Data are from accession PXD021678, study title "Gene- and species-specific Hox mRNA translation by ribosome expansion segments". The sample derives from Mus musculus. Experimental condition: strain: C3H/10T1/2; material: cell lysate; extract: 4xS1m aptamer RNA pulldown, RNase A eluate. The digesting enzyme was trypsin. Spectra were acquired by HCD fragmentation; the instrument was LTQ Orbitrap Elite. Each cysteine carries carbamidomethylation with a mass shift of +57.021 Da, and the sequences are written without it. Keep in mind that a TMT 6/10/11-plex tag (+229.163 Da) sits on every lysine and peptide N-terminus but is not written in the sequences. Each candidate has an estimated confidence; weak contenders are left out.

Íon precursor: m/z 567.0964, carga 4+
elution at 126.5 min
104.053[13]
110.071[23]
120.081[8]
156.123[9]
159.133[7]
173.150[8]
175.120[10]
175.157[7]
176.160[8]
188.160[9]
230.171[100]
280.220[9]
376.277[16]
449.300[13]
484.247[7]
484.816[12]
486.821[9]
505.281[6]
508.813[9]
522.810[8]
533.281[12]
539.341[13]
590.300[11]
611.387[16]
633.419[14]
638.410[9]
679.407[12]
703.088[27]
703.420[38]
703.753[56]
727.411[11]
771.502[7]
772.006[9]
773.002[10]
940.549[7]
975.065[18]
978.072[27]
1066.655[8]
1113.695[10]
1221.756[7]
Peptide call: SSEGPKPEKVYK
Certainty: very strong
PTMs: only the fixed ones
Formula: C92[13C]16H177N19[15N]4O28
Theoretical neutral mass: 2264.3552 Da
Precursor error: +0.6 ppm
Matched intensity: 32%
Bond coverage: 6 of 11
Observed mass: 2264.356 Da
Order not fixed by the main ion series: S1-E3, P5-K6, P7-K9
Peak assignments:
104.053[13] = unassigned
110.071[23] = unassigned
120.081[8] = unassigned
156.123[9] = unassigned
159.133[7] = unassigned
173.150[8] = unassigned
175.120[10] = unassigned
175.157[7] = unassigned
176.160[8] = unassigned
188.160[9] = unassigned
230.171[100] = intact tag
280.220[9] = unassigned
376.277[16] = y1+
449.300[13] = unassigned
484.247[7] = unassigned
484.816[12] = unassigned
486.821[9] = unassigned
505.281[6] = a3+
508.813[9] = unassigned
522.810[8] = b6++
533.281[12] = b3+
539.341[13] = y2+
590.300[11] = b4+
611.387[16] = y6++
633.419[14] = unassigned
638.410[9] = y3+
679.407[12] = unassigned
703.088[27] = unassigned
703.420[38] = unassigned
703.753[56] = unassigned
727.411[11] = unassigned
771.502[7] = unassigned
772.006[9] = unassigned
773.002[10] = unassigned
940.549[7] = unassigned
975.065[18] = unassigned
978.072[27] = unassigned
1066.655[8] = unassigned
1113.695[10] = unassigned
1221.756[7] = y6+